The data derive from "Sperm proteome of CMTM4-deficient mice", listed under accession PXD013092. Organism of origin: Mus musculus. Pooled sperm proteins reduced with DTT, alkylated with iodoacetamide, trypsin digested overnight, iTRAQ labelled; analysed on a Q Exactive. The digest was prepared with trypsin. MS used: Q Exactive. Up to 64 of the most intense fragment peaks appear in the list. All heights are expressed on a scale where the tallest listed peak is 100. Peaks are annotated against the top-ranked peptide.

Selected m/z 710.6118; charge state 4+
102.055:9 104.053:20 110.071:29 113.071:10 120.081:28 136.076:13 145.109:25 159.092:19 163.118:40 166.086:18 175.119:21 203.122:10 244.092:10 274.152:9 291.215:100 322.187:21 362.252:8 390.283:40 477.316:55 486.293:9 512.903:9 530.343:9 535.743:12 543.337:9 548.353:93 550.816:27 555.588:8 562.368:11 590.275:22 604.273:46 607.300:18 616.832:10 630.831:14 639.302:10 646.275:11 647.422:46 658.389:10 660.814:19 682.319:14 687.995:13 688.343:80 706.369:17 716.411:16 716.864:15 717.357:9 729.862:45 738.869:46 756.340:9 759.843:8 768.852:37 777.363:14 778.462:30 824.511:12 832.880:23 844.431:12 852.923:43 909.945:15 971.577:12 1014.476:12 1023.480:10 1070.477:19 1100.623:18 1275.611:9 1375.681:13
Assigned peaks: y1 = 291.215; y2 = 390.283; y3 = 477.316; y4 = 548.353; y5 = 647.422; y6 = 778.462; b1 = 274.152; b3 = 543.337; b6 = 824.511; b7 = 971.577; b7++ = 486.293; b8 = 1100.623; b8++ = 550.816; b9++ = 630.831; b10 = 1375.681; b10++ = 688.343; b11++ = 738.869; b13++ = 852.923; b14++ = 909.945; y4-H2O = 530.343; b11-H2O++ = 729.862; int. NE = 244.092; E immonium = 102.055; M immonium = 104.053; F immonium = 120.081; intact tag = 145.109
Proposed sequence: [iTRAQ4plex]-EIRPLAFEC[Carbamidomethyl]DTLDNNEMVASVK[iTRAQ4plex] 99%
Modifications: an iTRAQ 4-plex tag on the N-terminus, carbamidomethylation on C9 and an iTRAQ 4-plex tag on K22; Elemental formula: C116[13C]6H199N31[15N]2O40S2; Intensity explained: 57%; Backbone bonds with an ion: 16 of 21; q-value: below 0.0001; Organism: Mus musculus; Precursor neutral mass: 2838.418 Da; Order not shown by the fragments: I2-R3, P4-A6, L12-D13, N15-E16